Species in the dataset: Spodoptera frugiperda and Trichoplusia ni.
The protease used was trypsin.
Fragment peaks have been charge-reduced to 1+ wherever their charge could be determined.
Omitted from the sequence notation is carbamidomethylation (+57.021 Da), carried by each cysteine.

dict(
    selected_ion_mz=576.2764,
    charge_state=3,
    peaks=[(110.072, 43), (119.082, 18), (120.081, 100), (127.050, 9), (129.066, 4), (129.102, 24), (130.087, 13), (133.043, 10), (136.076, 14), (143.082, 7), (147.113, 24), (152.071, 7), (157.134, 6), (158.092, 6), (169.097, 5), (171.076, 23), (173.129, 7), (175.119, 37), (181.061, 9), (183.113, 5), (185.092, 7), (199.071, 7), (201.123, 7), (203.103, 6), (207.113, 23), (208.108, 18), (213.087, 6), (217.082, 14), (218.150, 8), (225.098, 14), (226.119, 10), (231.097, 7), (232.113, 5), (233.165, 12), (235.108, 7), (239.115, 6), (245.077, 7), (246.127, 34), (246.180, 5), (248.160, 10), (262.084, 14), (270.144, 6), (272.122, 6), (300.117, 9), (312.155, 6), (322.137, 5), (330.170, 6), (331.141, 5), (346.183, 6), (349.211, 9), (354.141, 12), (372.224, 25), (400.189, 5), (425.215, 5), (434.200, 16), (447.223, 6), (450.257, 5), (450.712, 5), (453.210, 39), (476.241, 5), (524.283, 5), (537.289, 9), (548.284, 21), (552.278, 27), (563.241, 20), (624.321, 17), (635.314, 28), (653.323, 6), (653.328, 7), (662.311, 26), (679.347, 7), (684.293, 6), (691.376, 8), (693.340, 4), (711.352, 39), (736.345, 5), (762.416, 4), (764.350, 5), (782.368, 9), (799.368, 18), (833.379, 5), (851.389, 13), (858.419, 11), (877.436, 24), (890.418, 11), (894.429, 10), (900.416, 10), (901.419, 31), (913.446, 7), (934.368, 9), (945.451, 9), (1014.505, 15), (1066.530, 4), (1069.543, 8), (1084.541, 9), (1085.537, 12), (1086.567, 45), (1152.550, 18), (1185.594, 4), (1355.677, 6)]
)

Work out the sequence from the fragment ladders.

The precursor, m/z 576.2764 with charge state 3+, has neutral mass 1725.807 Da.

Series: y; read from: C-terminus; start: water plus a proton (19.018):
y1 147.113: +128.095 = K
y2 248.160: +101.047 = T
y3 349.211: +101.051 = T
y4 450.257: +101.046 = T
y5 537.289: +87.032 = S
y6 624.321: +87.032 = S
y7 711.352: +87.031 = S
y8 858.419: +147.067 = F
y9 945.451: +87.032 = S
Going from the last y ion to the whole peptide (MH+): 781.36 = a gap, not read here

b ladder as read from the N-terminus, with a proton (1.007) as the base:
b2 225.098: +224.091 = a gap that may be H + S (this step gives no order)
b3 354.141: +129.043 = E
b4 453.210: +99.069 = V
b5 552.278: +99.068 = V
b6 653.323: +101.045 = T
b7 782.368: +129.045 = E

Result: {224.091}EVVTESFSSSTTTK, incomplete where a mass is shown.

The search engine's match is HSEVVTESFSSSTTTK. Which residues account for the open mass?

Gap 224.091 -> HS (224.091)
Its calculated mass is 1725.806 Da, and the precursor gives 1725.807.

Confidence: 0.99
Annotated peaks: 147.11 is y1 +K, 248.16 is y2 +T, 349.21 is y3 +T, 450.26 is y4 +T, 537.29 is y5 +S, 624.32 is y6 +S, 711.35 is y7 +S, 858.42 is y8 +F, 945.45 is y9 +S, 225.10 is b2 +HS, 354.14 is b3 +E, 453.21 is b4 +V, 552.28 is b5 +V, 653.32 is b6 +T, 782.37 is b7 +E, 129.10 is y1-H2O, 130.09 is y1-NH3, 693.34 is y7-H2O, 1355.68 is y13-H2O, 635.31 is b6-H2O, 764.35 is b7-H2O, 851.39 is b8-H2O, 425.22 is a4, 524.28 is a5, 110.07 is Imm-H, 120.08 is Imm-F